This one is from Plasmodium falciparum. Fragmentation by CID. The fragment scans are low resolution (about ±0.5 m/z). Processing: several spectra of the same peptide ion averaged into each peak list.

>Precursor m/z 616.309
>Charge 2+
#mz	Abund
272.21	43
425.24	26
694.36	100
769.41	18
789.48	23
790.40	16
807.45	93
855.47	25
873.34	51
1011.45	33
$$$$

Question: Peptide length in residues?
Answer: 11 residues long.

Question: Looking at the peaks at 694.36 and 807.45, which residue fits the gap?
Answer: Taking the difference yields 113.09, in agreement with leucine or isoleucine (L/I), residue mass 113.08.

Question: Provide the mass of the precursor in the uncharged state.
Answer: The neutral mass is 1230.603 Da, from (m/z − 1.00728) × 2.

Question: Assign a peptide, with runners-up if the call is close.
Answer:
1) GYGFLTFSSPR [99%]

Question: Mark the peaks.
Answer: y2 (272.21), b4 (425.24), y6 (694.36), b7-NH3 (769.41), y7-H2O (789.48), y7 (807.45), b8-H2O (855.47), b8 (873.34), y9 (1011.45)

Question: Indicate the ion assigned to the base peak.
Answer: m/z: 694.36 | Ion: y6 | Description: the last 6 residues (TFSSPR), charge 1+

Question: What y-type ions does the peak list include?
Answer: y2, y6, y7 and y9.

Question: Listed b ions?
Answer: b4 and b8.